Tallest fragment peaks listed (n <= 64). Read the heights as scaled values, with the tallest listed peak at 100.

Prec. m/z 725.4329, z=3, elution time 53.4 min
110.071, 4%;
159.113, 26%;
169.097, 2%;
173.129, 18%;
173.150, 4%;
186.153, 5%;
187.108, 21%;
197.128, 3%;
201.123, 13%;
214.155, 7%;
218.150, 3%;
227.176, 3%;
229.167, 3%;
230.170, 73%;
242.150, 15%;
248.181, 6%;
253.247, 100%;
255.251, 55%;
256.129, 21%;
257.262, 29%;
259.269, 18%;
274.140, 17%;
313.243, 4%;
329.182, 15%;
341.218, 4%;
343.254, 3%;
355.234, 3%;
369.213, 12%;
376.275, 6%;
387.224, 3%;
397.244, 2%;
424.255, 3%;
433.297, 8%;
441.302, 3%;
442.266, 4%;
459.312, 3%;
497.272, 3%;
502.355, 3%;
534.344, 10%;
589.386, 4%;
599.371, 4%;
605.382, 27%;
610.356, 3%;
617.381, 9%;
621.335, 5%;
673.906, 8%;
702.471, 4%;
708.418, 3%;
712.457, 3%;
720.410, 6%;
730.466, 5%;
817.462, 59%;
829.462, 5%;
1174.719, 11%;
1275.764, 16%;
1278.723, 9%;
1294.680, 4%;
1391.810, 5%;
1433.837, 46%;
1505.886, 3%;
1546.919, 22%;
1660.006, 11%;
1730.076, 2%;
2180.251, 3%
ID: SVSLQLISATK(+229.16)PDATGK(+229.16) [0.99]
Modifications: a TMT 6/10/11-plex tag on K11 and a TMT 6/10/11-plex tag on K17
Precursor error: +2.1 ppm
Explained intensity: 62%
Bonds covered: 15 of 16
Peaks accounted for: {"159.113": "a2", "169.097": "b2-H2O", "173.129": "internal SL-CO", "187.108": "b2", "201.123": "internal SL", "214.155": "internal LQ-CO", "227.176": "internal LI", "230.170": "tag ion", "242.150": "internal LQ", "256.129": "b3-H2O", "274.140": "b3", "329.182": "internal SLQ", "355.234": "internal LQL", "369.213": "b4-H2O", "376.275": "y1", "387.224": "b4", "433.297": "y2", "441.302": "internal TK(+229.16)-H2O", "442.266": "internal SLQL", "459.312": "internal TK(+229.16)", "497.272": "b5-H2O", "534.344": "y3", "605.382": "y4", "610.356": "b6-H2O", "617.381": "internal SATK(+229.16)", "673.906": "y9²⁺", "708.418": "y10-H2O²⁺", "720.410": "y5", "817.462": "y6", "1174.719": "y7", "1275.764": "y8", "1433.837": "y10", "1546.919": "y11", "1660.006": "y12"}

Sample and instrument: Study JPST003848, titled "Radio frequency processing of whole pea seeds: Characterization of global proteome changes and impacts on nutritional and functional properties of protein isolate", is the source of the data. Origin (species): Lathyrus oleraceus subsp. oleraceus. Recorded for this sample: material: seed protein isolate. Peptides were produced with trypsin as the protease. Tandem mass spectra were obtained on Q Exactive.